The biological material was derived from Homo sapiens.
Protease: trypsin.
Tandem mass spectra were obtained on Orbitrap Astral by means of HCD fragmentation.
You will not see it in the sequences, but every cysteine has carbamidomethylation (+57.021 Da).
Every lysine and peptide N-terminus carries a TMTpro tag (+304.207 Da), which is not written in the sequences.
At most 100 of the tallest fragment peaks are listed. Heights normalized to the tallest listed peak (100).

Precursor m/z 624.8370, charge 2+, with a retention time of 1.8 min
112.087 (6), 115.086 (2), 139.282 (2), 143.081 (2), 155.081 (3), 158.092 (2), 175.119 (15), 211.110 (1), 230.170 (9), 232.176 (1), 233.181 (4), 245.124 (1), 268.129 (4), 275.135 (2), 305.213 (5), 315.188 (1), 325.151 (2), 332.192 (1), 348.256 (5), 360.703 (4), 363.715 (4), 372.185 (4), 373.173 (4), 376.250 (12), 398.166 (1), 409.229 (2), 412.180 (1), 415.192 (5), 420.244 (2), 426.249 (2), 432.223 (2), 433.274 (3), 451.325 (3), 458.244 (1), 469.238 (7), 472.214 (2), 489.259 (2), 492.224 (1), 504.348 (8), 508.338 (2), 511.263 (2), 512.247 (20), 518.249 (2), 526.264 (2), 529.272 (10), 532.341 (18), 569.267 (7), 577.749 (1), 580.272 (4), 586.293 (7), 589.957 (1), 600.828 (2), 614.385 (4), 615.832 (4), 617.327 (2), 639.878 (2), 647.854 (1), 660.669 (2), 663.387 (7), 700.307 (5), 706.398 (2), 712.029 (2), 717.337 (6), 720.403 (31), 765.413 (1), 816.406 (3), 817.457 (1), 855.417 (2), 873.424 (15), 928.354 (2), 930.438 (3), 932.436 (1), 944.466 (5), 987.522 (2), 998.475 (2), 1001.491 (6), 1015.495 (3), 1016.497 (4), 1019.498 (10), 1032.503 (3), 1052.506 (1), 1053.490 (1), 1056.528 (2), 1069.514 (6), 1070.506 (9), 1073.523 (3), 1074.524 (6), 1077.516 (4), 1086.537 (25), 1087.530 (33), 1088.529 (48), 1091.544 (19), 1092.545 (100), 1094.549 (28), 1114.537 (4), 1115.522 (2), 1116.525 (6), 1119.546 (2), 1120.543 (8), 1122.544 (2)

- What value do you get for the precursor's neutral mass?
  Computed: 1247.659 Da. Method: (m/z − 1.00728) × 2.

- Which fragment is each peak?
  720.403  b5
512.247  y5-NH3
532.341  b3
175.119  y1
873.424  y9
376.250  b1
529.272  y5
504.348  a3
569.267  y6-NH3
586.293  y6
663.387  b4
717.337  y7
112.087  immonium R-NH3
305.213  cleaved tag
700.307  y7-NH3
415.192  y4-NH3
348.256  a1
268.129  GPP[+15.9949] internal
615.832  precursor-H2O++
433.274  b2
816.406  y8
432.223  y4
158.092  y1-NH3
511.263  y5-H2O
325.151  GPP[+15.9949]G internal
987.522  b8
855.417  y9-H2O
817.457  b6
245.124  y2-NH3

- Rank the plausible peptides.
  AGVMGPP[+15.9949]GSR
Chance of being right: 98%
Competing matches: none close

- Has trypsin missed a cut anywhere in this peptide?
  None present.

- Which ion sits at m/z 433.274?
  That peak, m/z 433.274, is b2: the first 2 residues (AG), charge 1+.

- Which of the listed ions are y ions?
  y1, y4, y5, y6, y7, y8 and y9.